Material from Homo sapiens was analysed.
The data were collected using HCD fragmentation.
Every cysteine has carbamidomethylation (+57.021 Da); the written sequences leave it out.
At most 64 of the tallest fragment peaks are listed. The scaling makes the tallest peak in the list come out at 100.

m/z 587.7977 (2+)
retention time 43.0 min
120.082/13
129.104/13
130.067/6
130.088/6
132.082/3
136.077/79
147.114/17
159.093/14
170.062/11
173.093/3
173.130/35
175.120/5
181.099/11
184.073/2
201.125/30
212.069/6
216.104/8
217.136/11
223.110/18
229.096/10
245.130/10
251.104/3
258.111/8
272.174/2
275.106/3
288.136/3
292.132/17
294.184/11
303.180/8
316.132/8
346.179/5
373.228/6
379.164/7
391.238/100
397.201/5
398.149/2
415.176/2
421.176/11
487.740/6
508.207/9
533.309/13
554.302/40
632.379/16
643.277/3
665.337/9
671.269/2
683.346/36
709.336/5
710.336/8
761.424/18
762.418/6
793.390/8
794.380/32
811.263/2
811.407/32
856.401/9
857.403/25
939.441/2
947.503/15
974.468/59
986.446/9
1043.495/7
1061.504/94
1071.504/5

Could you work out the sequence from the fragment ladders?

The precursor's neutral mass is 1173.581 Da, given m/z 587.7977 and charge 2+.

Reading the y ions from the C-terminus, with water plus a proton (19.018) as the start:
y1 147.114: +128.096 = K
y2 294.184: +147.070 = F
y3 391.238: +97.054 = P
y4 554.302: +163.064 = Y
y5 683.346: +129.044 = E
y6 811.407: +128.061 = Q
y7 974.468: +163.061 = Y
y8 1061.504: +87.036 = S
Final y -> MH+: 113.08 = L/I

ISYQEYPFK is the matched peptide, and its calculated mass is 1173.571 Da. Telling L from I takes more than these masses.

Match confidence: near certain
Peaks accounted for: 120.08 = imm. F; 129.10 = y1-H2O; 130.09 = y1-NH3; 136.08 = imm. Y; 147.11 = y1; 173.13 = a2; 201.13 = b2; 217.14 = int PF-CO; 223.11 = int SY-CO; 245.13 = int PF; 251.10 = int SY; 258.11 = int QE; 292.13 = int YQ; 294.18 = y2; 346.18 = b3-H2O; 373.23 = y3-H2O; 379.16 = int SYQ; 391.24 = y3; 397.20 = y6-H2O++; 421.18 = int YQE; 487.74 = y7++; 508.21 = int SYQE; 554.30 = y4; 665.34 = y5-H2O; 683.35 = y5; 793.39 = y6-H2O; 794.38 = y6-NH3; 811.41 = y6; 974.47 = y7; 1043.50 = y8-H2O; 1061.50 = y8